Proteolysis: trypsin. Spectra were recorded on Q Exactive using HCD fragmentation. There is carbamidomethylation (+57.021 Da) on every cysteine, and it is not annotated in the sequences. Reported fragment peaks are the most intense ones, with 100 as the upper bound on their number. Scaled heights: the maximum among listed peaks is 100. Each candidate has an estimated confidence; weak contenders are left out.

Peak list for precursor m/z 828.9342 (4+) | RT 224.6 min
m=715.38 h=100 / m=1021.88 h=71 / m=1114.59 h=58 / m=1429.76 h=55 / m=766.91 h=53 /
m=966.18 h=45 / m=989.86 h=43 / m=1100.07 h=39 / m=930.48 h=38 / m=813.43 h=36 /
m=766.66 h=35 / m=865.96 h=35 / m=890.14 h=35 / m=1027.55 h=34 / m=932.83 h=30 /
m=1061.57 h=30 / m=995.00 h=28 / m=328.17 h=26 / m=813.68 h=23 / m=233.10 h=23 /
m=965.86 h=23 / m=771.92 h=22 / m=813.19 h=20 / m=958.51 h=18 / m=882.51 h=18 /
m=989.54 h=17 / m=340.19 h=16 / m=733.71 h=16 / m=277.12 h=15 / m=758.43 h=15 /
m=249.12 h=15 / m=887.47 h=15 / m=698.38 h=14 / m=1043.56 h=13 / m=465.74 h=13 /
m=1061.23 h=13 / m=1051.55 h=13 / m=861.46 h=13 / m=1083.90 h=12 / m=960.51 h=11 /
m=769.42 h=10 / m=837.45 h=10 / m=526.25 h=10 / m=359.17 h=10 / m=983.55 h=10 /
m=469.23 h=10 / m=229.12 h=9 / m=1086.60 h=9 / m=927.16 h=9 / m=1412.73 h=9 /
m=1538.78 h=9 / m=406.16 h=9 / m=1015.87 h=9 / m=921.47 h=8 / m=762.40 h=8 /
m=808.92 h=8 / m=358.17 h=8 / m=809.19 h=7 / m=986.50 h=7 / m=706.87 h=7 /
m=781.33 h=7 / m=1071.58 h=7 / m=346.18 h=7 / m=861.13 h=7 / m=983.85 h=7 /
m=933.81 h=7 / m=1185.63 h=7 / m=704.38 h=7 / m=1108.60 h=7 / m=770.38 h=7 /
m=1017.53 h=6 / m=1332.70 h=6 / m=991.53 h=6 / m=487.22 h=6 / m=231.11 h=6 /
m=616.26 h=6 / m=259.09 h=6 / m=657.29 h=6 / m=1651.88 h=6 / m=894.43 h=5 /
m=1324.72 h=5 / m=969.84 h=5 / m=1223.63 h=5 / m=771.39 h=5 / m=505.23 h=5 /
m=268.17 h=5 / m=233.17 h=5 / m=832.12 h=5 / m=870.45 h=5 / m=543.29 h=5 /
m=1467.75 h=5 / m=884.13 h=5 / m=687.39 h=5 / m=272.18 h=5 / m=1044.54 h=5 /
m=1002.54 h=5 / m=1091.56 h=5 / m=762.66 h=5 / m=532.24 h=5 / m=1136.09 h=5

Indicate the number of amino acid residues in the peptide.
The peptide is 29 residues long.

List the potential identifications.
MTLADIERIAPLEEGMLPFNLAEAQRQQK (very strong, 99%)

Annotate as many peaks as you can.
y(5) 687.39
y(6) 758.43
y(7) 887.47
y(8) 958.51
y(9) 1071.58
y(10) 1185.63
y(11) 1332.70
y(12) 1429.76
y(12)++ 715.38
y(13)++ 771.92
y(14)++ 837.45
y(15)++ 865.96
y(17)++ 995.00
y(18)++ 1051.55
y(19)++ 1100.07
y(19)+++ 733.71
y(23)+++ 890.14
y(25)+++ 966.18
y(26)+++ 989.86
y(27)+++ 1027.55
y(28)+++ 1061.23
b(2) 233.10
b(3) 346.18
b(5) 532.24
b(8) 930.48
b(8)++ 465.74
b(9) 1043.56
b(10) 1114.59
b(12) 1324.72
y(7)-NH3 870.45
y(12)-NH3 1412.73
y(12)-NH3++ 706.87
y(16)-H2O++ 921.47
y(17)-NH3++ 986.50
y(19)-NH3++ 1091.56
b(3)-H2O 328.17
a(10) 1086.60
DI internal 229.12
EE internal 259.09
PLE internal 340.19
PFN internal 359.17
PLEE internal 469.23
PLEEG internal 526.25
PFNLA internal 543.29
PLEEGM internal 657.29
y(28)+++ M+1 1061.57

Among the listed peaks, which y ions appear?
y5, y6, y7, y8, y9, y10, y11, y12, y13, y14, y15, y17, y18, y19, y23, y25, y26, y27 and y28.

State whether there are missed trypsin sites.
The sequence shows 2: after R8 and R26.

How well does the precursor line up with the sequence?
Taking 828.9324 as the calculated m/z, the error equals +2.1 ppm.